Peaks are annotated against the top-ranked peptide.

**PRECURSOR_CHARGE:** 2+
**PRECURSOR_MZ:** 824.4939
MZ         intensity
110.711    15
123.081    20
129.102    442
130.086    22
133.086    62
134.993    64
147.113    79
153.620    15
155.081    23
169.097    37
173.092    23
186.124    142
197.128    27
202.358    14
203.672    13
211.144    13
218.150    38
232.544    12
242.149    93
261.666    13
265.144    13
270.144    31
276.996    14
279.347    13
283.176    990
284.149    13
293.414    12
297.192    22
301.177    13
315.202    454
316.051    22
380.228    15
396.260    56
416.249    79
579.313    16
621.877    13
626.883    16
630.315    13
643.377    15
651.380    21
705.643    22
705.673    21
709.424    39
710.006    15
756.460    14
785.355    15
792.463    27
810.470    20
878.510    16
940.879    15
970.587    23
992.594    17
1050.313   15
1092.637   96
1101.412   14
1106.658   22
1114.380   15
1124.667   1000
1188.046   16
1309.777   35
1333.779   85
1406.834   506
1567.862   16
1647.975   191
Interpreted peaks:
m/z 147.113: y1 +K
m/z 218.150: y2 +A
m/z 315.202: y3 +P
m/z 416.249: y4 +T
m/z 643.377: y6 +NI
m/z 756.460: y7 +L
m/z 970.587: y9 +TL
m/z 1124.667: y11 +PG
m/z 626.883: y12^2+ +K
m/z 1309.777: y13 +G
m/z 1406.834: y14 +P
m/z 242.149: b3 +GAL
m/z 1333.779: b14
m/z 129.102: y1-H2O
m/z 130.086: y1-NH3
m/z 297.192: y3-H2O
m/z 1106.658: y11-H2O
m/z 1647.975: precursor
m/z 155.081: internal PG
m/z 169.097: internal PA
m/z 186.124: internal GK
m/z 211.144: internal LP
m/z 270.144: internal TPA
m/z 283.176: internal PGK
m/z 380.228: internal PGKP
m/z 396.260: internal LPGK
Sequence: GALPGKPGTLLNITPAK
Est. probability: 99%
Other possibilities: none
Modifications: none
Formula: C75H130N20O21
Share of listed intensity explained: 84%
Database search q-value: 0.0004
Order taken from the database: G1-L3, P7-G8, T9-L10, N12-I13

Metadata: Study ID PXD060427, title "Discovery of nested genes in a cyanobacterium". Sample origin: Synechocystis sp. PCC 6803. Conditions of this sample: strain: PCC 6803 wild type; material: cells; genotype: wild type carrying rhamnose-inducible FLAG-tagged protein plasmid; medium: CD medium, high-density cultivation; time: 24 h after rhamnose induction; extract: anti-FLAG co-immunoprecipitation eluate. The digestion used trypsin. Acquisition was done on Q Exactive HF. Processing: isotope clusters collapsed and converted to charge 1; other peaks left as measured.